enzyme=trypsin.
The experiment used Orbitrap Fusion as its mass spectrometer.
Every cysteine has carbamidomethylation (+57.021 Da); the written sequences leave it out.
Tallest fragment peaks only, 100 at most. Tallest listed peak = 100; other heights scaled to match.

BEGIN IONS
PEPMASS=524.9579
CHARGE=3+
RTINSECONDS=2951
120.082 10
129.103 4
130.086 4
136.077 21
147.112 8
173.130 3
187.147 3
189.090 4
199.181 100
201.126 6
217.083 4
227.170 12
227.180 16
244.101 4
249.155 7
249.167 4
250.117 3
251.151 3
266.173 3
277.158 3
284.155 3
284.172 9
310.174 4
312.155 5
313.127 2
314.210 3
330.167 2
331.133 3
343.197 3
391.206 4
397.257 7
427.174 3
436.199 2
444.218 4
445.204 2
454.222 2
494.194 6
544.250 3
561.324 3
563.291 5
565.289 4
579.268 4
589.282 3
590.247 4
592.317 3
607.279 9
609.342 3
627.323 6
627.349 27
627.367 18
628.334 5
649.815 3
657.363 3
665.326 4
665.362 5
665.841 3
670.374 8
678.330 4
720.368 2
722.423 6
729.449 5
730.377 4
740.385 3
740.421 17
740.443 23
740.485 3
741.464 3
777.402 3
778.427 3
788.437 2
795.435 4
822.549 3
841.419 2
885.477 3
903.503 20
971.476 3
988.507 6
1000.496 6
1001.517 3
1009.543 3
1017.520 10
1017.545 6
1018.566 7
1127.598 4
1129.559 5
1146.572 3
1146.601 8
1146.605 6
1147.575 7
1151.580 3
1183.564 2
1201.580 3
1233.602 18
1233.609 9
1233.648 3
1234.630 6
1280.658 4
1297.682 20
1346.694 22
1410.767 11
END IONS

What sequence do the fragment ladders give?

Neutral precursor mass: 1571.852 Da, from m/z 524.9579 at charge 3+.

Stepping through the y ions from the C-terminus, beginning from water plus a proton (19.018):
y1 147.112: +128.094 = K
y2 284.172: +137.060 = H
y3 397.257: +113.085 = L/I
y5 627.349: +230.092 = a gap that fits E + T, or M + V (order open)
y6 740.421: +113.072 = L/I
y7 903.503: +163.082 = Y
y8 1017.545: +114.042 = N
y9 1146.572: +129.027 = E
y10 1233.609: +87.037 = S
y11 1346.694: +113.085 = L/I
Gap between the last y ion and the whole peptide (MH+): 226.17 = tentatively L/I + L/I

Combined: <gap 226.17>LSENYL<gap 230.092>LHK. These steps give only the mass of each gap. L = Leu or Ile.

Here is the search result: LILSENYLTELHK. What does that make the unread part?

226.17: LI, 226.168 by calculation
230.092: TE, 230.090 by calculation
The peptide's calculated mass is 1571.856 Da.

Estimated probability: 99%
Ions assigned: 147.11 y1, 284.17 y2, 397.26 y3, 627.35 y5, 740.42 y6, 903.50 y7, 1017.55 y8, 1146.57 y9, 1233.61 y10, 1346.69 y11, 670.37 b6, 129.10 y1-H2O, 130.09 y1-NH3, 609.34 y5-H2O, 722.42 y6-H2O, 885.48 y7-H2O, 1000.50 y8-NH3, 1129.56 y9-NH3, 565.29 y9-NH3^2+, 665.33 y11-NH3^2+, 199.18 a2, 217.08 internal SE, 251.15 internal LH, 312.16 internal LSE-H2O, 314.21 internal ILS, 330.17 internal LSE, 136.08 imm(Y)